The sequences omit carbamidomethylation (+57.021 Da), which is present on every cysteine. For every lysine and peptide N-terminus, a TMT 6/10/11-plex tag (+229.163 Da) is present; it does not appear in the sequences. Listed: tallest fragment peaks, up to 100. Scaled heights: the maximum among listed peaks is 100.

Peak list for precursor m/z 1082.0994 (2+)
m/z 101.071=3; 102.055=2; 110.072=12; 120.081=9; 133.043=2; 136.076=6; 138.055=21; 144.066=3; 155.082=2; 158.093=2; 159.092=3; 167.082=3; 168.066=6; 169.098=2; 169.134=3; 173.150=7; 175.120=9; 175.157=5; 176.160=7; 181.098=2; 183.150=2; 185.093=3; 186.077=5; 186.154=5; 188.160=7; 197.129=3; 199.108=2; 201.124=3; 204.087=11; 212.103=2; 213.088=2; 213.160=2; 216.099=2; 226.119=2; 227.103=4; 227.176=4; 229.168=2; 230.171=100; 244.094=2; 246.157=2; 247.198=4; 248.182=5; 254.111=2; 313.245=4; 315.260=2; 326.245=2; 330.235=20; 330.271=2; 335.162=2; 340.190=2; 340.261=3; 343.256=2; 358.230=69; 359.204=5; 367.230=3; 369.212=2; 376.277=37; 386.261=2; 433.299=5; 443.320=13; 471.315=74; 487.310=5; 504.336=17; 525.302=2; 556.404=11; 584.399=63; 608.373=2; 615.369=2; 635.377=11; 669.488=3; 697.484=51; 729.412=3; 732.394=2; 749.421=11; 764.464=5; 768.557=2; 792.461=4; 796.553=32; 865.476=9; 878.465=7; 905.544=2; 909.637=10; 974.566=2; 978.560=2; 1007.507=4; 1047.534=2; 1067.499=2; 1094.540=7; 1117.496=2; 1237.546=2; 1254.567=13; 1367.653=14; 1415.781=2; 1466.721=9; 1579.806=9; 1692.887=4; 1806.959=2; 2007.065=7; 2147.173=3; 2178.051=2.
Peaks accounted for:
376.28	y1 +K
504.34	y2 +Q
635.38	y3 +M
749.42	y4 +N
878.47	y5 +E
1007.51	y6 +E
1094.54	y7 +S
1254.57	y8 +C
1367.65	y9 +L
1466.72	y10 +V
1579.81	y11 +L
1692.89	y12 +I
358.23	b1 +Q
471.32	b2 +L
584.40	b3 +I
697.48	b4 +L
796.55	b5 +V
909.64	b6 +L
487.31	y2-NH3
732.39	y4-NH3
1237.55	y8-NH3
330.24	a1
443.32	a2
556.40	a3
669.49	a4
768.56	a5
213.16	internal LV
216.10	internal EN-CO
227.18	internal LI
244.09	internal EN
326.25	internal ILV
340.26	internal LIL
101.07	imm. Q
102.06	imm. E
133.04	imm. C(cam)
230.17	cleaved tag
Candidate: QLILVLCSEENMQK
Certainty: secure
Modifications: only the fixed ones
Elemental formula: C88[13C]8H165N21[15N]2O28S2
Theoretical neutral mass: 2162.1845 Da
Precursor error: -0.1 ppm
Explained intensity: 71%
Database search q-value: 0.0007
Protein match: Leucine-rich PPR motif-containing protein, mitochondrial (LRPPRC, P42704)
Species: Homo sapiens
Measured neutral mass: 2162.184 Da

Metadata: The material is from Homo sapiens. Conditions of this sample: strain: iPSC line with NKX2-1 GFP and SFTPC tdTomato reporters; material: iPSC-derived alveolar epithelial type 2 cells; genotype: doxycycline-inducible KRAS G12D in AAVS1; extract: whole proteome; tmt mix: doxycycline vs vehicle. The digest was prepared with trypsin. Instrument: Q Exactive HF-X. These are deconvoluted peaks, so an ion of higher charge, the precursor included, can appear at its 1+ m/z.